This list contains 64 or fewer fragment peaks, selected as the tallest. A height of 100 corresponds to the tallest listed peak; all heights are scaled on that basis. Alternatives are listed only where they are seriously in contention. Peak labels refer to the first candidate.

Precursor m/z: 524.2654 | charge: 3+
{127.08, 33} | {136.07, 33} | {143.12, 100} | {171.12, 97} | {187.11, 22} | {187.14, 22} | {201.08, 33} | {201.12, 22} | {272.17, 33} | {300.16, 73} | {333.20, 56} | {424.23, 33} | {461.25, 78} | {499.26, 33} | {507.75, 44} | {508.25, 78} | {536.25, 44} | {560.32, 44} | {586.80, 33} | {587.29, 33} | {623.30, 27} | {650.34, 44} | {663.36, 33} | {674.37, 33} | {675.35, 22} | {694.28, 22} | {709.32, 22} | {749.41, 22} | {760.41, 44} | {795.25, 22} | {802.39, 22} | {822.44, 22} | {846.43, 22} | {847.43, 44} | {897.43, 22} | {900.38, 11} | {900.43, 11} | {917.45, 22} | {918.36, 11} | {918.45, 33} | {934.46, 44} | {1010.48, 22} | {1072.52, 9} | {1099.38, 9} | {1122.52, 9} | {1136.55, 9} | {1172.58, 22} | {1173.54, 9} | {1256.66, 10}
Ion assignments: 143.12 a2, 171.12 b2, 461.25 y4, 300.16 b3, 333.20 y3, 507.75 y10^2+, 536.25 y11^2+, 560.32 y5, 586.80 y12^2+, 674.37 y6, 897.43 b10, 917.45 y9, 1172.58 y12, 900.43 y9-NH3
ID: AVEVTGPDGANVQGTR (prob. 99%)
Modifications: none
Molecular formula: C64H107N21O25
Calculated monoisotopic mass: 1569.7747 Da
Bonds covered: 10 of 15
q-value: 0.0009
Protein match: Cold shock protein (LOC101490833, A0A088FZS5)

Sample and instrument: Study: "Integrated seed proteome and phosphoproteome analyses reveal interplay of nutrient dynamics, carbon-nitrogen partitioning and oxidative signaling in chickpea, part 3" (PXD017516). The material is from Cicer arietinum. The peptides come from proteins digested with trypsin. Spectra were acquired on TripleTOF 6600.